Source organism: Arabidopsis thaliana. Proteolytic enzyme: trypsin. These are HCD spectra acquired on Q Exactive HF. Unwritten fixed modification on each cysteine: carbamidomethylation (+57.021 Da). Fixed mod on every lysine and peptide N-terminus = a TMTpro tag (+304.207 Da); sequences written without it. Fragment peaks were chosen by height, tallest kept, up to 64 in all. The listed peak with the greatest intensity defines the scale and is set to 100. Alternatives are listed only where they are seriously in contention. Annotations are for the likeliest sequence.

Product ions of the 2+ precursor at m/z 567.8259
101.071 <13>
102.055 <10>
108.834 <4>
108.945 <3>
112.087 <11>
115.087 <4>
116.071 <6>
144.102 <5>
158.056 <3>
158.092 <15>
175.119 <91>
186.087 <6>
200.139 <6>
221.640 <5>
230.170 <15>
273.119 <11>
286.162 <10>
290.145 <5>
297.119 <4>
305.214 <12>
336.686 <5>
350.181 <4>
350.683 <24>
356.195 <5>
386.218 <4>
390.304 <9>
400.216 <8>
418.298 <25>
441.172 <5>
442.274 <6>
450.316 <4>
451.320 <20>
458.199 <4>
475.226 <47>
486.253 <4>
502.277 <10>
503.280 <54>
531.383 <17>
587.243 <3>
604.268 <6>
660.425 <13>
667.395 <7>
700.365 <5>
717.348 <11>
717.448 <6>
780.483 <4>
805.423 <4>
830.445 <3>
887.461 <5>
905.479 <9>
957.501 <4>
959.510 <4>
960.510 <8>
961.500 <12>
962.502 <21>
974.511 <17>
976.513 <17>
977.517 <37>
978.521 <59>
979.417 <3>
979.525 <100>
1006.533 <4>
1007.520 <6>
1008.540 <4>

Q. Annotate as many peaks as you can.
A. 175.119 = y1 | 290.145 = y2 | 475.226 = y4 | 604.268 = y5 | 717.348 = y6 | 418.298 = b1 | 531.383 = b2 | 660.425 = b3 | 717.448 = b4 | 158.092 = y1-17 | 273.119 = y2-17 | 458.199 = y4-17 | 587.243 = y5-17 | 390.304 = a1 | 101.071 = Q immonium | 102.055 = E immonium | 112.087 = R-17 immonium | 305.214 = tag ion

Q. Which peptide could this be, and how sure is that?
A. LIEGQDR (very strong)